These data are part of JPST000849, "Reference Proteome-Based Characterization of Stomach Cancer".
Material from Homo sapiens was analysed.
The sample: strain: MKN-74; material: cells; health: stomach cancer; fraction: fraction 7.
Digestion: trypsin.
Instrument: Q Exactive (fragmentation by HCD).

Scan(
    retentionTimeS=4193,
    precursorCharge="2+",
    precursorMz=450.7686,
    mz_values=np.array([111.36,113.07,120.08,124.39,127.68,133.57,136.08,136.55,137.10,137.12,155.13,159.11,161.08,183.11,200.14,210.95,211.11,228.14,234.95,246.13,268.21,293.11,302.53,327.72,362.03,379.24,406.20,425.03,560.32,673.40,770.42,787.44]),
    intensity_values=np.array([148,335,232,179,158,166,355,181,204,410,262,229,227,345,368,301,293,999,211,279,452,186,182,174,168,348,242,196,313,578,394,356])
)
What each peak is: b2+ (228.14), y5+ (673.40), y2+ (268.21), y1-H2O+ (137.12), y6-NH3+ (770.42), a2+ (200.14), y6+ (787.44), Y immonium (136.08), y3-H2O+ (379.24), y4+ (560.32), b2-NH3+ (211.11), y1+ (155.13), int. LYE (406.20), int. YE (293.11)
Call: LNLYELK(+8) (almost certain)
Modifications: a heavy SILAC label on K7
Intensity explained: 59%
From protein: Proteasome subunit beta type-3 (PSMB3, P49720)
Location: 71-77
Species: Homo sapiens
Measured neutral mass: 899.523 Da